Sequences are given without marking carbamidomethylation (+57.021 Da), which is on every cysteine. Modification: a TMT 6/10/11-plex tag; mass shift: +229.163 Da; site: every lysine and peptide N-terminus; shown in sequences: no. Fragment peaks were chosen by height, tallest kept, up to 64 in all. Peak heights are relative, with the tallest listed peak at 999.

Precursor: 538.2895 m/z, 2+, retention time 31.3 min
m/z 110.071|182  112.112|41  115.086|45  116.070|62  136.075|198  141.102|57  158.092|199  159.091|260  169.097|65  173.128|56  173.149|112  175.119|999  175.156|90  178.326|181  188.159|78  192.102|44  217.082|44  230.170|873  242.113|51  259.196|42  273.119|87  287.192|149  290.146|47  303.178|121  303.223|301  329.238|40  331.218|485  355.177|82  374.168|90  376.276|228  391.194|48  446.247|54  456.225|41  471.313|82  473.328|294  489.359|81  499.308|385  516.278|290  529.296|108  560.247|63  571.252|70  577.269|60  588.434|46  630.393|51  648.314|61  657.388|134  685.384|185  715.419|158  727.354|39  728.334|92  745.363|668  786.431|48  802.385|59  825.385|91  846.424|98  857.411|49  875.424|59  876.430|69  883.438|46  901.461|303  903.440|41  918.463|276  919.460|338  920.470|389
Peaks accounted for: 175.12 -> y1, 290.15 -> y2, 391.19 -> y3, 577.27 -> y4, 648.31 -> y5, 745.36 -> y6, 331.22 -> b1, 499.31 -> b3, 685.38 -> b4, 786.43 -> b5, 901.46 -> b6, 158.09 -> y1-NH3, 273.12 -> y2-NH3, 374.17 -> y3-NH3, 560.25 -> y4-NH3, 727.35 -> y6-H2O, 728.33 -> y6-NH3, 303.22 -> a1, 471.31 -> a3, 657.39 -> a4, 141.10 -> internal PA-CO, 169.10 -> internal PA, 217.08 -> internal TD, 355.18 -> internal PAW, 456.23 -> internal PAWT, 571.25 -> internal PAWTD, 159.09 -> W immonium, 230.17 -> whole tag
Putative peptide: TPAWTDR
Est. probability: 0.99
Mods: only the fixed ones
Monoisotopic mass: 1074.5661 Da
Mass error: -1.5 ppm
Matched intensity: 58%
Neutral mass: 1074.564 Da

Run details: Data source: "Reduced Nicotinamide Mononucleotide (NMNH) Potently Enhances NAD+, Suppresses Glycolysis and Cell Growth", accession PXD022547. The sample is from Homo sapiens. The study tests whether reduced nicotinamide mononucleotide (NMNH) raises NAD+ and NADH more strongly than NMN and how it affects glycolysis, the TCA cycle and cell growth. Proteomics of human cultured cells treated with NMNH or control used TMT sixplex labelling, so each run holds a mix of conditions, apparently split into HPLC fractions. Experimental condition: material: cultured cells. The digestion used trypsin. Setup: Orbitrap Fusion Lumos, HCD.